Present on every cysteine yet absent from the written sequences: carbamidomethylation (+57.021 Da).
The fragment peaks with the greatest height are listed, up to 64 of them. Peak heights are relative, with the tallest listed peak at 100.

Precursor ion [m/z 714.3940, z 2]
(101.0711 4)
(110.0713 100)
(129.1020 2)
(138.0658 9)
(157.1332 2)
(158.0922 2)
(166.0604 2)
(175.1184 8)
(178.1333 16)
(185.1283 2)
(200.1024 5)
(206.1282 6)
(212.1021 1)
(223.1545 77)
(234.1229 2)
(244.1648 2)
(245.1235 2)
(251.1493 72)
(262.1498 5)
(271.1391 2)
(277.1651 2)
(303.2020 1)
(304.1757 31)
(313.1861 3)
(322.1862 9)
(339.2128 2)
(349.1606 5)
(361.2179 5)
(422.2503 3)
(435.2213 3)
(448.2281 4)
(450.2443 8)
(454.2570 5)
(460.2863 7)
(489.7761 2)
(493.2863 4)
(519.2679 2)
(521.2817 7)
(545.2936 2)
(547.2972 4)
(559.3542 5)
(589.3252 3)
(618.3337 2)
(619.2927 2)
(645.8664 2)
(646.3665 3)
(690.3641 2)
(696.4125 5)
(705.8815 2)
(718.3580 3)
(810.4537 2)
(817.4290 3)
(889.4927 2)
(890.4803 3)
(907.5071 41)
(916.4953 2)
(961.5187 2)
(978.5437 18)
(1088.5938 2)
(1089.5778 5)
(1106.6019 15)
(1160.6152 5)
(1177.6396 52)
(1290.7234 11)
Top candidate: HLAQAPNHVVVSR (0.99)
Precursor error: -4.1 ppm | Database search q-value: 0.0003 | Neutral mass: 1426.773 Da | Termini: one end was not made by the enzyme | Residues the ladder does not order: none
Marked peaks:
175.1184  y1
262.1498  y2
361.2179  y3
460.2863  y4
559.3542  y5
696.4125  y6
810.4537  y7
907.5071  y8
454.2570  y8²⁺
978.5437  y9
489.7761  y9²⁺
1106.6019  y10
1177.6396  y11
589.3252  y11²⁺
1290.7234  y12
645.8664  y12²⁺
251.1493  b2
322.1862  b3
450.2443  b4
521.2817  b5
618.3337  b6
435.2213  b8²⁺
158.0922  y1-NH3
245.1235  y2-NH3
889.4927  y8-H2O
890.4803  y8-NH3
961.5187  y9-NH3
1088.5938  y10-H2O
1089.5778  y10-NH3
545.2936  y10-NH3²⁺
1160.6152  y11-NH3
304.1757  b3-H2O
223.1545  a2
422.2503  a4
493.2863  a5
705.8815  precursor-NH3²⁺
157.1332  internal-LA-CO
185.1283  internal-LA
200.1024  internal-AQ
212.1021  internal-PN
271.1391  internal-AQA
313.1861  internal-LAQ
349.1606  internal-PNH
448.2281  internal-PNHV
547.2972  internal-PNHVV
646.3665  internal-PNHVVV
101.0711  Imm-Q
110.0713  Imm-H

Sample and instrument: Source organism: Rattus norvegicus. Experimental condition: method: nanoLC-MS/MS, data-dependent acquisition, label-free. Digested with trypsin.